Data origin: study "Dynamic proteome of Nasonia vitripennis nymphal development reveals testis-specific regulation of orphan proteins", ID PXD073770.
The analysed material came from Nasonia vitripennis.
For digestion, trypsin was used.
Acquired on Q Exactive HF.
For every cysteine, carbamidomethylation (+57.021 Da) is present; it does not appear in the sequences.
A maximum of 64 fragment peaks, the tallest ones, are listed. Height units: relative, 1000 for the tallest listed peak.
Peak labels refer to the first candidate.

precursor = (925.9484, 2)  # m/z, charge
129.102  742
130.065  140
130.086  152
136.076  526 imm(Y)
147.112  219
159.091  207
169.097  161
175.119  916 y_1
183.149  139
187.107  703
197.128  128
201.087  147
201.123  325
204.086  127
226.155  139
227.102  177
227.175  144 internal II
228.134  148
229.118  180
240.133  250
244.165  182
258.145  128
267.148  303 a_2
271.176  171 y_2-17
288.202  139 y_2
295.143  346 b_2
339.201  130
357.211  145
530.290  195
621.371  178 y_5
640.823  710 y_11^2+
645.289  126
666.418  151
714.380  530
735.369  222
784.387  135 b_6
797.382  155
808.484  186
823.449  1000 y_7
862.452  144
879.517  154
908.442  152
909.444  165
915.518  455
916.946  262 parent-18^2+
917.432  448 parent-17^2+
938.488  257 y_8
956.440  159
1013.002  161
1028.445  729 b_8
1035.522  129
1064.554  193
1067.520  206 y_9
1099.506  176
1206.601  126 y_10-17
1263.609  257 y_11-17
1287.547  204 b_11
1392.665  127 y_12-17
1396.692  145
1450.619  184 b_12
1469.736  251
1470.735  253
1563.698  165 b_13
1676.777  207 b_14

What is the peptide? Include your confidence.
FFFEGREDAMGYIIR (99%)